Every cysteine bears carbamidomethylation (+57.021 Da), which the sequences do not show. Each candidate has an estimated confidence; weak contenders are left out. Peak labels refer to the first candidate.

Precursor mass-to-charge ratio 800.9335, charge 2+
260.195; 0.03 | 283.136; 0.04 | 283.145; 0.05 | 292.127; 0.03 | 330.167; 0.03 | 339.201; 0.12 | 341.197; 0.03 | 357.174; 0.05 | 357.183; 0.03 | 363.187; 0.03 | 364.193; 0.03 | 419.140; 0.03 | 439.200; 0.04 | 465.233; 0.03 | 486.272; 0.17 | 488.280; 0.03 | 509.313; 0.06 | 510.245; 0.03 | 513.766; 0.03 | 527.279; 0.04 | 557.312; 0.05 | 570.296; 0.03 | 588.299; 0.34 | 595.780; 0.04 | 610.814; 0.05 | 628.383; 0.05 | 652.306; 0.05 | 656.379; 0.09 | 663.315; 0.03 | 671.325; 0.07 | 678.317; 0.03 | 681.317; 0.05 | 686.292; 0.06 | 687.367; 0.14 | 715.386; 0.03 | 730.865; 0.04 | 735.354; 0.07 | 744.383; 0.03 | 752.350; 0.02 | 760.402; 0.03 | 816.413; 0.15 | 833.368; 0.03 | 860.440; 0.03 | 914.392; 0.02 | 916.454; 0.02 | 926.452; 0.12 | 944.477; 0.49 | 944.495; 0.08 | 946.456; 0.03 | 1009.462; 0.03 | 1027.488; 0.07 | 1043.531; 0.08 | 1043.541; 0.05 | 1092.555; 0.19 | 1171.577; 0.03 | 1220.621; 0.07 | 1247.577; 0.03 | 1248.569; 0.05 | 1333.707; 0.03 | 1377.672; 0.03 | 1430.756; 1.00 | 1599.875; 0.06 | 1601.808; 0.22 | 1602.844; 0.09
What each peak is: 260.195 (y_2+) | 735.354 (y_7+) | 1092.555 (y_10+) | 1220.621 (y_11+) | 610.814 (y_11++) | 1333.707 (y_12+) | 1430.756 (y_13+) | 509.313 (b_5+) | 656.379 (b_6+) | 628.383 (a_6+) | 339.201 (internal PIQ) | 419.140 (internal SESN(+0.98)) | 486.272 (internal PIQF)
Potential peptides:
  AVPIQFPIGSESN(+0.98)LK (confidence 85%)
PTMs: deamidation on N13
Monoisotopic mass: 1599.8508 Da
Error: +1.0 ppm
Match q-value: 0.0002
Protein: Elongation factor G (fusA, B8H414)
Residues: 159-173
Order taken from the database: A1-V2, P7-I8, G9-N13, L14-K15

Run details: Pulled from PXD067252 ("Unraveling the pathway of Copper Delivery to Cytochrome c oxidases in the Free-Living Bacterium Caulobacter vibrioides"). Sample: Caulobacter vibrioides NA1000. Sample conditions: strain: NA1000; material: whole cells. The peptides result from digestion with trypsin. Instrument used: timsTOF Pro.